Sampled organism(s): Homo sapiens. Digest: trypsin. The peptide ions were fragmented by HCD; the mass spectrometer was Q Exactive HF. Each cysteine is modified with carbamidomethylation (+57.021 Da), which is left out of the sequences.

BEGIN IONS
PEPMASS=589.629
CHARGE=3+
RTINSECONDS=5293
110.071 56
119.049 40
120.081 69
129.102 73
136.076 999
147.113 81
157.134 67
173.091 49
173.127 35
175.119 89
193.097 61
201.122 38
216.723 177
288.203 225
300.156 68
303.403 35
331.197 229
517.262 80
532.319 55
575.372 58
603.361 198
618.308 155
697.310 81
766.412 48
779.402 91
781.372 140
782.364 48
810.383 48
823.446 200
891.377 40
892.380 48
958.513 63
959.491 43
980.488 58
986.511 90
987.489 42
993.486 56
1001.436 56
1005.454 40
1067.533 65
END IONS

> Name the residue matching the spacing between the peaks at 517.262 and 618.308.
Here the gap is 101.046, a match for threonine (T) with its residue mass of 101.048.

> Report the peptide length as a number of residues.
The peptide is 15 residues long.

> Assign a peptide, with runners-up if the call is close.
RVLYAYGYYTGEPSK
Posterior probability: 99%

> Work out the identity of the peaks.
y1-H2O at 129.102; Imm-Y at 136.076; y1 at 147.113; y3 at 331.197; y5 at 517.262; b4 at 532.319; b5 at 603.361; y6 at 618.308; y7 at 781.372; b7 at 823.446; a8 at 958.513; b8 at 986.511

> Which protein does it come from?
Glutathione S-transferase 3, mitochondrial (MGST3, O14880), residues 97 to 111.

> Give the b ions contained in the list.
b4, b5, b7 and b8.